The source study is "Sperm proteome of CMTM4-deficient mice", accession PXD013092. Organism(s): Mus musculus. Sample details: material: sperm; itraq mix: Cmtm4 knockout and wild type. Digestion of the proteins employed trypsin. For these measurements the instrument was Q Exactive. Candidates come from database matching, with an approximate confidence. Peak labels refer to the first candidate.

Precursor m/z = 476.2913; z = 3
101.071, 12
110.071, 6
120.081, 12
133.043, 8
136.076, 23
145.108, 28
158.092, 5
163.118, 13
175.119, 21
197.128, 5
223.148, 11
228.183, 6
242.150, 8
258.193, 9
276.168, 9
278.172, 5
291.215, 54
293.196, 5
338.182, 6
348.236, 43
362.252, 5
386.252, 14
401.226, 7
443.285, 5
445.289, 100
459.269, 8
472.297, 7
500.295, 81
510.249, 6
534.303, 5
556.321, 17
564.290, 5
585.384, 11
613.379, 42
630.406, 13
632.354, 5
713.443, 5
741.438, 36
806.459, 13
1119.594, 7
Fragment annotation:
- 291.215: y1
- 348.236: y2
- 445.289: y3
- 223.148: y3++
- 258.193: b1
- 386.252: b2
- 500.295: b3
- 613.379: b4
- 741.438: b5
- 556.321: y4-NH3
- 472.297: a3
- 585.384: a4
- 713.443: a5
- 242.150: internal LQ
- 101.071: imm Q
- 145.108: intact tag
Call: [iTRAQ4plex]-LQNLQLQPGK[iTRAQ4plex], probability 0.99
Theoretical neutral mass: 1425.8547 Da | Mass error: -1.9 ppm | Bond coverage: 8 of 9 | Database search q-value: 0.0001 | Protein: Sterol carrier protein 2 (Scp2, P32020) | Organism: Mus musculus